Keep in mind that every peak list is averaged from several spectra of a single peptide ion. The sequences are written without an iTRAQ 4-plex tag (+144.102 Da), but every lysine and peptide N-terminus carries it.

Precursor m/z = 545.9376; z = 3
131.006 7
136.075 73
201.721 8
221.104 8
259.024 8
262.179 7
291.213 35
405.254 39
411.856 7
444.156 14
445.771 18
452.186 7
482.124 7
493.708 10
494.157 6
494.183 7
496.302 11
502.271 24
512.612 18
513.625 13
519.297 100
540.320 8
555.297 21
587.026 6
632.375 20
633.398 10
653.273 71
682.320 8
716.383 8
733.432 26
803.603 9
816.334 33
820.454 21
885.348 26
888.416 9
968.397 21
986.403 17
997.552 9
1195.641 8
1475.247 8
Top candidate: LS(+79.97)NNYSTLNNK
Posterior probability: 99%
Next best: -
PTMs: phosphorylation on S2; Formula: C61[13C]6H111N18[15N]2O25P; Bonds covered: 7 of 10; Stretches of unproven order: L1-N4
Peaks accounted for: [(519.297, "y3"), (136.075, "imm Y"), (653.273, "b4"), (405.254, "y2"), (291.213, "y1"), (816.334, "b5"), (733.432, "y5"), (885.348, "b6-H2O"), (502.271, "y3-NH3"), (820.454, "y6"), (555.297, "b4-H3PO4"), (632.375, "y4"), (986.403, "b7-H2O")]

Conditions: Taxon: Plasmodium falciparum. MS2 fragmentation method: HCD.